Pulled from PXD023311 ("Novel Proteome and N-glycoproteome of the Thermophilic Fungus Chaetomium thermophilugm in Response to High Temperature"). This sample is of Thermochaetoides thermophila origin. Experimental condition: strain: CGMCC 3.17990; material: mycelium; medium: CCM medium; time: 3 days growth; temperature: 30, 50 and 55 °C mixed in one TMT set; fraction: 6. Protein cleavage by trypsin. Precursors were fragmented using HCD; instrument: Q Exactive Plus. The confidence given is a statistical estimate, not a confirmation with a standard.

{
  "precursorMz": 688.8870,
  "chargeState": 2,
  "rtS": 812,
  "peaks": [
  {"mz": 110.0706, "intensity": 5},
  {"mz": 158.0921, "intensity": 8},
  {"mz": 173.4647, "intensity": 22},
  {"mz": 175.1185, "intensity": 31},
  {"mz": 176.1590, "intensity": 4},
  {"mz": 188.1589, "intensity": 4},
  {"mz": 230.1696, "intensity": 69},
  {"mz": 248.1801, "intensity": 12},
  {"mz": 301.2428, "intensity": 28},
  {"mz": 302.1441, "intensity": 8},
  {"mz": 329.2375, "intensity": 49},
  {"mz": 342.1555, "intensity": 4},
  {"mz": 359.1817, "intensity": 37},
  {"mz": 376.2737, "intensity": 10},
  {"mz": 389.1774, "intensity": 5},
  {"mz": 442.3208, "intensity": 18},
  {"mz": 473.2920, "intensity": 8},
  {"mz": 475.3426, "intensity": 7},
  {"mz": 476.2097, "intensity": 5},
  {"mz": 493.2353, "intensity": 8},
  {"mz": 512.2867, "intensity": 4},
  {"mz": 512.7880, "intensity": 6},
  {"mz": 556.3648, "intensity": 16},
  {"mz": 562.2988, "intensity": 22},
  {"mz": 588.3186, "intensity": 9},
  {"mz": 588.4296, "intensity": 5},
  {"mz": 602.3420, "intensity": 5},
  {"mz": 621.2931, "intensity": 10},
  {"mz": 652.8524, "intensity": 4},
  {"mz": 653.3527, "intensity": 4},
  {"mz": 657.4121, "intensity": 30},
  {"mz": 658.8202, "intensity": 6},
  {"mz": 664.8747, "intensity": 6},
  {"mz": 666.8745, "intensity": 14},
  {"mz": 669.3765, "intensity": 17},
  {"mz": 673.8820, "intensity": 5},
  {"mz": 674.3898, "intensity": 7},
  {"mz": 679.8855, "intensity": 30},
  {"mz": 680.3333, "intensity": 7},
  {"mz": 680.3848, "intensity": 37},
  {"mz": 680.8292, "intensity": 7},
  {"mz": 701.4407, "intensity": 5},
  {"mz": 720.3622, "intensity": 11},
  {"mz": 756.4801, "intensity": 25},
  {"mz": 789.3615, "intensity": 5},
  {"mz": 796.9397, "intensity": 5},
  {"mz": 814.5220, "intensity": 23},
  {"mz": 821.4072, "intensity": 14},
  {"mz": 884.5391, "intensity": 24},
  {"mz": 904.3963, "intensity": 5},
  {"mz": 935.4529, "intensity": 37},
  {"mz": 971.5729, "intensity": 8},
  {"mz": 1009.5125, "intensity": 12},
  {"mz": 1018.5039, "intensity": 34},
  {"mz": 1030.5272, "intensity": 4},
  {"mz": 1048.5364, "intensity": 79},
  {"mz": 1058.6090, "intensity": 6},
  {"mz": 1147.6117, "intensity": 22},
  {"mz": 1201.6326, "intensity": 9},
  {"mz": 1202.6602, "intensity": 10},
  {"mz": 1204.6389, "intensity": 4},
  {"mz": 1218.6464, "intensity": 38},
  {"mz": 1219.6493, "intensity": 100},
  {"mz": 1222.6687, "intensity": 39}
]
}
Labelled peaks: 175.1185: y(1) +R; 493.2353: y(5); 621.2931: y(6) +Q; 720.3622: y(7) +V; 821.4072: y(8) +T; 935.4529: y(9) +N; 1048.5364: y(10) +L; 329.2375: b(1) +(tmt)-V; 442.3208: b(2) +L; 556.3648: b(3) +N; 657.4121: b(4) +T; 756.4801: b(5) +V; 884.5391: b(6) +Q; 971.5729: b(7) +S; 1058.6090: b(8) +S; 1202.6602: b(10) +GS; 158.0921: y(1)-NH3; 302.1441: y(3)-NH3; 389.1774: y(4)-NH3; 476.2097: y(5)-NH3; 1030.5272: y(10)-H2O; 301.2428: a(1); 679.8855: precursor-H2O++; 230.1696: cleaved tag; 680.3848: precursor-H2O++ 13C
Candidate peptides:
* (tmt)-VLNTVQSSGSR [0.99]
Modified residues: a TMT 6/10/11-plex tag on the N-terminus; Molecular formula: C54[13C]4H102N17[15N]O20; Error: -2.0 ppm; Share of listed intensity explained: 51%; Cleavages seen: 9 of 10